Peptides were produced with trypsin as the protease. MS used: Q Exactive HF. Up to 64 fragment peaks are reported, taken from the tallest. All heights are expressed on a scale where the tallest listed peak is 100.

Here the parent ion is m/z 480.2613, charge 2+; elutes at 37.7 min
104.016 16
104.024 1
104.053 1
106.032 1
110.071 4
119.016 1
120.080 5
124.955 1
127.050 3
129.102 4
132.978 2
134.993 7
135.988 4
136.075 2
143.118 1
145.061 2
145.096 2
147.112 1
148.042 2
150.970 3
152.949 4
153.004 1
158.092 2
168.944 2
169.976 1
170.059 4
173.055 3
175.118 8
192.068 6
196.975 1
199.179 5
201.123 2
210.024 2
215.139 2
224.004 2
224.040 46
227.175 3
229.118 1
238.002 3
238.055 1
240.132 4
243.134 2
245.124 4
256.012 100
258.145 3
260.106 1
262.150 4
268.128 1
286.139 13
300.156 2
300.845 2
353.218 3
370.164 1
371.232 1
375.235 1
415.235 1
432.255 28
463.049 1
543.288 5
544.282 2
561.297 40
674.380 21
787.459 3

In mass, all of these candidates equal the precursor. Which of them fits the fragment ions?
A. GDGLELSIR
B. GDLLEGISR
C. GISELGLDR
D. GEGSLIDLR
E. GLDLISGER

B

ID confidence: confident, 99%
Matched peaks: 561.297 y5, 432.255 y4, 674.380 y6, 286.139 b3, 175.118 y1, 543.288 y5-H2O, 245.124 y2-NH3, 262.150 y2, 258.145 a3, 173.055 b2, 787.459 y7, 158.092 y1-NH3, 300.156 int LEG, 145.061 a2, 375.235 y3, 268.128 b3-H2O